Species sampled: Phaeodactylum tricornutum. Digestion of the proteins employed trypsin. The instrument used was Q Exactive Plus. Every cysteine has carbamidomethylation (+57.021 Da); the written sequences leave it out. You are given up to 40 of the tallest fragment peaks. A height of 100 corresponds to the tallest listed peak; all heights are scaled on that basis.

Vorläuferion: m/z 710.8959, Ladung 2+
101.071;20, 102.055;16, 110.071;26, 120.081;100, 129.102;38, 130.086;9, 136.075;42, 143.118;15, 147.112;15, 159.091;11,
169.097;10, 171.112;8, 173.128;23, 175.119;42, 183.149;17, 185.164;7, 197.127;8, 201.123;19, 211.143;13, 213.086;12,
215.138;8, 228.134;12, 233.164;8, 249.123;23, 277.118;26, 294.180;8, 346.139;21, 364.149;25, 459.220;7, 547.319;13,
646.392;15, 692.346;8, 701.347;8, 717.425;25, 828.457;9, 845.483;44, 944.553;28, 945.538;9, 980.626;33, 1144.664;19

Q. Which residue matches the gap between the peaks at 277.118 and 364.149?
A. They sit 87.031 apart, and that matches serine (S) (residue mass 87.032).

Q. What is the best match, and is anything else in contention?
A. FESLVQAVTGTLR
Confidence in the match: 99%

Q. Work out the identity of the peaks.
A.
  101.071 Q immonium
  102.055 E immonium
  120.081 F immonium
  143.118 int(AV-CO)
  171.112 int(AV)
  173.128 int(SL-CO)
  175.119 y1+
  197.127 int(TL-H2O)
  201.123 int(SL)
  215.138 int(TL)
  228.134 int(VQ)
  249.123 a2+
  277.118 b2+
  346.139 b3-H2O+
  364.149 b3+
  459.220 b4-H2O+
  547.319 y5+
  646.392 y6+
  717.425 y7+
  828.457 y8-NH3+
  845.483 y8+
  944.553 y9+
  1144.664 y11+

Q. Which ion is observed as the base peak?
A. Ion: F immonium. m/z: 120.081. Corresponds to the immonium ion of phenylalanine.

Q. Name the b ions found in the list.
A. b2 and b3.

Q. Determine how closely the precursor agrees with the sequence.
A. The expected m/z is 710.8934, making the error +3.6 ppm.